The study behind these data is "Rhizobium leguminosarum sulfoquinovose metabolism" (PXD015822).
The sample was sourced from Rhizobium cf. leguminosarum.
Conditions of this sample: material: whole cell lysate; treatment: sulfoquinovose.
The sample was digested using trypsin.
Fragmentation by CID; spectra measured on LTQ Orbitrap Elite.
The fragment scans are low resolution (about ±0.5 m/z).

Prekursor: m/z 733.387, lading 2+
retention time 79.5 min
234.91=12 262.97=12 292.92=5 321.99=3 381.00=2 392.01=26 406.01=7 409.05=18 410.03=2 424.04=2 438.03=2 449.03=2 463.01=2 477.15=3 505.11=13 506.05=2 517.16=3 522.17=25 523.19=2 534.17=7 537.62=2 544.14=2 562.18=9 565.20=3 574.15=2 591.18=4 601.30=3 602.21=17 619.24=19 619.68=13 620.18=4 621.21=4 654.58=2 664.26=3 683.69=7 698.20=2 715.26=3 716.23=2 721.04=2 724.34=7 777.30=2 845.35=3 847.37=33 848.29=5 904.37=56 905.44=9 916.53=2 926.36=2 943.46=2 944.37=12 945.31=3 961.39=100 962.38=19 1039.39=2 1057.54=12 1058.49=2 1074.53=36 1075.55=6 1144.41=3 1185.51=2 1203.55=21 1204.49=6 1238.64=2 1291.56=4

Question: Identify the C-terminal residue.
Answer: Arginine, i.e. R.

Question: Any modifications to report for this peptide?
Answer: No, there is none to report.

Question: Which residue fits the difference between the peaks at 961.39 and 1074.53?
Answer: Gap of 113.14 observed, consistent with residue mass 113.08 for leucine or isoleucine (L/I).

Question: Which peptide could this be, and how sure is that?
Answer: VYELGGPEVLSFR 99%

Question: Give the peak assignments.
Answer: [(234.91, "a2"), (262.97, "b2"), (321.99, "y2"), (392.01, "b3"), (409.05, "y3"), (410.03, "y3 iso1"), (477.15, "a4"), (505.11, "b4"), (506.05, "b4 iso1"), (522.17, "y4"), (523.19, "y4 iso1"), (534.17, "a5"), (537.62, "y10²⁺"), (544.14, "b5-H2O"), (562.18, "b5"), (591.18, "a6"), (601.30, "b6-H2O"), (602.21, "y11²⁺ or b6-NH3"), (619.24, "b6"), (621.21, "y5"), (683.69, "y12²⁺"), (698.20, "b7-H2O"), (716.23, "b7"), (724.34, "prec-H2O²⁺"), (845.35, "b8"), (847.37, "y7"), (848.29, "y7 iso1"), (904.37, "y8"), (905.44, "y8 iso1"), (926.36, "b9-H2O"), (944.37, "b9"), (945.31, "b9 iso1"), (961.39, "y9"), (962.38, "y9 iso1"), (1057.54, "b10"), (1058.49, "b10 iso1"), (1074.53, "y10"), (1075.55, "y10 iso1"), (1144.41, "b11"), (1185.51, "y11-H2O"), (1203.55, "y11"), (1204.49, "y11 iso1"), (1291.56, "b12")]

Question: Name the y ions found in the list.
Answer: y2, y3, y4, y5, y7, y8, y9, y10, y11 and y12.

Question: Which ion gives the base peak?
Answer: m/z 961.39 = y9; the last 9 residues (GGPEVLSFR), charge 1+.